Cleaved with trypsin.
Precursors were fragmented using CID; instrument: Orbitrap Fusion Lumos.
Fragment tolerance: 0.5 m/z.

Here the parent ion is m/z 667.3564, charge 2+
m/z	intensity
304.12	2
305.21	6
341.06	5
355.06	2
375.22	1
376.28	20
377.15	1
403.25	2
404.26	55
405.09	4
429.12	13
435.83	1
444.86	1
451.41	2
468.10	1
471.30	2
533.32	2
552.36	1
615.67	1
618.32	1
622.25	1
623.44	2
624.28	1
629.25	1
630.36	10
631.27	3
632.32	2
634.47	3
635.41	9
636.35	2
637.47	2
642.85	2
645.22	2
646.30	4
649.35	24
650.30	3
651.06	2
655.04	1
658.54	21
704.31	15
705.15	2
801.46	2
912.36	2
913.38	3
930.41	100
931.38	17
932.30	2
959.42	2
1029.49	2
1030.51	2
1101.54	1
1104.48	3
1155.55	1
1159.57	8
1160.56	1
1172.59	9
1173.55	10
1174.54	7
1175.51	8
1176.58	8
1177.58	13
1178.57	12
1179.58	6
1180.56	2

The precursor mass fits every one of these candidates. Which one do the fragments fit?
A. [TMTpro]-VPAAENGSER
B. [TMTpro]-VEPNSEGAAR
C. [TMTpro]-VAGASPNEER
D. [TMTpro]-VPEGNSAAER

The answer is [TMTpro]-VPEGNSAAER, option D.

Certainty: secure, 99%
Peak labels:
- 376.28: a1
- 404.26: b1
- 405.09: b1 13C
- 429.12: y4-NH3
- 630.36: b3
- 631.27: b3 13C
- 658.54: precursor-H2O 2+
- 704.31: y7
- 705.15: y7 13C
- 912.36: y9-H2O
- 913.38: y9-NH3
- 930.41: y9
- 931.38: y9 13C
- 1030.51: b8
- 1159.57: b9
- 1160.56: b9 13C